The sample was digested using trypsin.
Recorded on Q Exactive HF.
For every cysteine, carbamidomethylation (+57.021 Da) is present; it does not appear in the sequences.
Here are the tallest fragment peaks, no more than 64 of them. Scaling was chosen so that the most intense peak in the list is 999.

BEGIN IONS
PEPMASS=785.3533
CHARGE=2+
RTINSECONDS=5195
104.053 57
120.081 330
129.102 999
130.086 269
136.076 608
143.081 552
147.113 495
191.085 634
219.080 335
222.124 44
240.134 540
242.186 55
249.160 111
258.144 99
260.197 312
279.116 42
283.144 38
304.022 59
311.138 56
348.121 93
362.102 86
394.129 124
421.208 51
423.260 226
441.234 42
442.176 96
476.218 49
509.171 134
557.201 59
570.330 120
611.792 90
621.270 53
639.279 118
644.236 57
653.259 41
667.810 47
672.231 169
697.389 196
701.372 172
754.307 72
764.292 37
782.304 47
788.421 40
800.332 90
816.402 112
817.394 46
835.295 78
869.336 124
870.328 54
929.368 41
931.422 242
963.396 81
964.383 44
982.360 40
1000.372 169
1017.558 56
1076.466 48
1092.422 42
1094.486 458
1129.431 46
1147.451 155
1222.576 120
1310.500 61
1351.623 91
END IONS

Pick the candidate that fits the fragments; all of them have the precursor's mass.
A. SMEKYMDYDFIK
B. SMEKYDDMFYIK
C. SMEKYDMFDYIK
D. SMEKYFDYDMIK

B - SMEKYDDMFYIK. How many b and y ions match? 12 for A, 20 for B, 16 for C and 12 for D.

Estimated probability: 99%
Marked peaks: {"y1-H2O": 129.102, "a2": 191.085, "immonium Y": 136.076, "int. EK-H2O": 240.134, "y1": 147.113, "y8": 1094.486, "b2": 219.080, "immonium F": 120.081, "y2": 260.197, "y1-NH3": 130.086, "y7": 931.422, "y3": 423.260, "y5": 701.372, "b8": 1000.372, "b9": 1147.451, "int. DDMF": 509.171, "b7": 869.336, "y4": 570.330, "y9": 1222.576, "b5": 639.279, "y6": 816.402, "int. EK": 258.144, "int. MFY": 442.176, "b3": 348.121, "y10": 1351.623, "y9^2": 611.792, "int. DDM": 362.102, "b6": 754.307, "b10": 1310.500, "immonium M": 104.053, "int. FY": 311.138, "y2-H2O": 242.186, "b5-H2O": 621.270, "int. EKY": 421.208, "b4": 476.218, "y8-H2O": 1076.466, "y10-NH3^2": 667.810, "b9-H2O": 1129.431, "int. MF": 279.116, "b8-H2O": 982.360, "int. FY-CO": 283.144}